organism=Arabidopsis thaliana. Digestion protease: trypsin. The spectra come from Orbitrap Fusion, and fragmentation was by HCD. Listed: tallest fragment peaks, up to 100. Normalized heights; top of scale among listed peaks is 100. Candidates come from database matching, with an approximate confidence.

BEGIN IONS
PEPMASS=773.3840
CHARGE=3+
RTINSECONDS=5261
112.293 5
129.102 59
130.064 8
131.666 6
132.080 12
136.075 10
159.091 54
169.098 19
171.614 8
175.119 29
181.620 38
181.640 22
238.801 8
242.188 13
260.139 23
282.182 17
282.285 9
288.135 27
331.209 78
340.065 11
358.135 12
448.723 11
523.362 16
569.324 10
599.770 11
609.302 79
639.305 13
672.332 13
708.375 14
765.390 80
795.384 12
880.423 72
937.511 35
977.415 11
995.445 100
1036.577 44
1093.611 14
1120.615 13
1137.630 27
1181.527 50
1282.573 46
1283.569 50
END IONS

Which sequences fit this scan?
  KLPAIGGNEGVTWDDGVYDGVR, probability 99%

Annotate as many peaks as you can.
136.075 immonium Y, 159.091 immonium W, 169.098 internal PA, 175.119 y1, 242.188 b2, 260.139 internal TW-28, 282.182 b6-17^2+, 288.135 internal TW, 331.209 y3, 358.135 internal GGNE, 523.362 b5, 569.324 b12^2+, 609.302 y5, 708.375 y6, 765.390 y7, 880.423 y8, 937.511 b10, 995.445 y9, 1036.577 b11, 1120.615 b12-17, 1137.630 b12, 1181.527 y10, 1282.573 y11, 1283.569 y11 isotope

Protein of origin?
Jacalin-related lectin 22 (JAL22, O80950), residues 313 to 334; it is shared, with other genes numbering 3.

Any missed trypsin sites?
1 left uncut: after K1.

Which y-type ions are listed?
y1, y3, y5, y6, y7, y8, y9, y10 and y11.

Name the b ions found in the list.
b2, b5, b10, b11 and b12.